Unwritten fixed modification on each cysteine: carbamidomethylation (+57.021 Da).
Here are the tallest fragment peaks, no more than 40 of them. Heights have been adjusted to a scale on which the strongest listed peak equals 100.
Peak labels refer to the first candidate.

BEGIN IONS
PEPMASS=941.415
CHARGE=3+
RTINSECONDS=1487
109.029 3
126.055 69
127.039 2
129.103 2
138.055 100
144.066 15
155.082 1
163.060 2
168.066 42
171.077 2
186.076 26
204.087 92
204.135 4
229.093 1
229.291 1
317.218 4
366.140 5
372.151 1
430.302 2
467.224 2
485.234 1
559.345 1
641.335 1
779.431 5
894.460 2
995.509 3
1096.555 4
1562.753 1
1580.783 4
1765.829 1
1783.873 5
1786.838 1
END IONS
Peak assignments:
129.10 → y1-H2O
138.06 → HexNAc fragment oxonium
144.07 → HexNAc fragment oxonium
168.07 → HexNAc-2H2O oxonium
186.08 → HexNAc-H2O oxonium
204.09 → HexNAc oxonium
204.14 → y2
317.22 → y3
366.14 → HexHexNAc oxonium
372.15 → b4
430.30 → y4
467.22 → b5-H2O
485.23 → b5
559.35 → y5
779.43 → y7
894.46 → y8
995.51 → y9
1096.56 → y10
1580.78 → Y0
1783.87 → Y1
Top hit: EAGNITTDGYEILGK with an N-glycan of about 1241 Da, composition not settled [90%]
Measured neutral mass: 2821.223 Da

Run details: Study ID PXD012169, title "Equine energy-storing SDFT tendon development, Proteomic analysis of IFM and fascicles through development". The sample was obtained from Equus caballus. Recorded for this sample: material: superficial digital flexor tendon fascicles. The digest was prepared with trypsin. The measurements were made on Q Exactive.